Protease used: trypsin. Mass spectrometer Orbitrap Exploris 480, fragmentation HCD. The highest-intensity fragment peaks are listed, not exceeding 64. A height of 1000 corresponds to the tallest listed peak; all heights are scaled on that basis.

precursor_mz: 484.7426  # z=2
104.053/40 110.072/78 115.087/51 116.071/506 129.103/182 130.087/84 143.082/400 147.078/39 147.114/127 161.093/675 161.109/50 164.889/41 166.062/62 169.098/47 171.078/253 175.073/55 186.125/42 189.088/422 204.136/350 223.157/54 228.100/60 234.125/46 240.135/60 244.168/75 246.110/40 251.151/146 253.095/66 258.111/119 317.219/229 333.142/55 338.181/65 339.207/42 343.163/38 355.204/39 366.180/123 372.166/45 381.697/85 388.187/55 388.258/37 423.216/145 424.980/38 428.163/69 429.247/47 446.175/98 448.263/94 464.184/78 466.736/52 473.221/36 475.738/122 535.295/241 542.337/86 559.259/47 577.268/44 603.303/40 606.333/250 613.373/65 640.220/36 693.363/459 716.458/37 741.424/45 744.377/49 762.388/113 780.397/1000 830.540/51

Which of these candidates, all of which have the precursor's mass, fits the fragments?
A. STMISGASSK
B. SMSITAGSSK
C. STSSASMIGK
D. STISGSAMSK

The answer is C.

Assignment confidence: confident
What each peak is: 104.053 is Imm-M; 129.103 is y1-H2O; 130.087 is y1-NH3; 147.078 is internal-SS-CO; 147.114 is y1; 161.093 is a2; 171.078 is b2-H2O; 175.073 is internal-SS; 186.125 is y2-H2O; 189.088 is b2; 204.136 is y2; 228.100 is internal-SSA-H2O; 246.110 is internal-SSA; 258.111 is b3-H2O; 317.219 is y3; 333.142 is internal-SSAS; 338.181 is y7-H2O 2+; 381.697 is y8-H2O 2+; 448.263 is y4; 475.738 is p-H2O 2+; 535.295 is y5; 606.333 is y6; 693.363 is y7; 762.388 is y8-H2O; 780.397 is y8